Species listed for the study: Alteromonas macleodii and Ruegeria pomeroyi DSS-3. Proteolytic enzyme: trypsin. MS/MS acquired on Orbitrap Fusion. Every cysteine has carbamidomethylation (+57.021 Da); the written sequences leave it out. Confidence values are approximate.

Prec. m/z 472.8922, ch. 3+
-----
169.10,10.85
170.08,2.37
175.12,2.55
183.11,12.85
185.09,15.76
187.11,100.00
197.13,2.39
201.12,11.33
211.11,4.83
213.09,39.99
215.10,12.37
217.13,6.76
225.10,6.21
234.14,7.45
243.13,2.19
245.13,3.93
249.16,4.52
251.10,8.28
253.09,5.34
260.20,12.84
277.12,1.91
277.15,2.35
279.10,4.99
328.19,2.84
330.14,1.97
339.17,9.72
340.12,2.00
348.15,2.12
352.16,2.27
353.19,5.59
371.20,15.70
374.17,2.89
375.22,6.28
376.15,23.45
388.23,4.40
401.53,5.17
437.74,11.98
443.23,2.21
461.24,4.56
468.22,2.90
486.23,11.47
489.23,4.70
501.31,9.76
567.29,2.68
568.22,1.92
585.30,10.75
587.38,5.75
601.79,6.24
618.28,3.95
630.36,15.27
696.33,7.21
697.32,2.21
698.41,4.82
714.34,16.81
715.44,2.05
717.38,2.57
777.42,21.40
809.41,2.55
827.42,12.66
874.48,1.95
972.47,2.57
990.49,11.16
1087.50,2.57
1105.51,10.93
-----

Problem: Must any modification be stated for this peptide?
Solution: No.

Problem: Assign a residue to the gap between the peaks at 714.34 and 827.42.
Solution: It works out to 113.08, which fits leucine or isoleucine (L/I) (residue mass 113.08).

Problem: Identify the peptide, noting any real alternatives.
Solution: DVPDYLEVDHSK (very high)

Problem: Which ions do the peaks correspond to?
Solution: 185.09 = int(PD-CO); 187.11 = a2; 197.13 = int(VP); 213.09 = int(PD); 215.10 = b2; 225.10 = int(HS); 234.14 = y2; 243.13 = int(LE); 249.16 = int(YL-CO); 251.10 = int(DY-CO); 253.09 = int(DH); 277.15 = int(YL); 279.10 = int(DY); 340.12 = int(DHS); 352.16 = int(VDH); 353.19 = y3-H2O; 371.20 = y3; 376.15 = int(PDY); 401.53 = y10+++; 468.22 = y4-H2O; 486.23 = y4; 489.23 = int(PDYL); 567.29 = y5-H2O; 585.30 = y5; 601.79 = y10++; 618.28 = int(PDYLE); 696.33 = y6-H2O; 714.34 = y6; 809.41 = y7-H2O; 827.42 = y7; 972.47 = y8-H2O; 990.49 = y8; 1087.50 = y9-H2O; 1105.51 = y9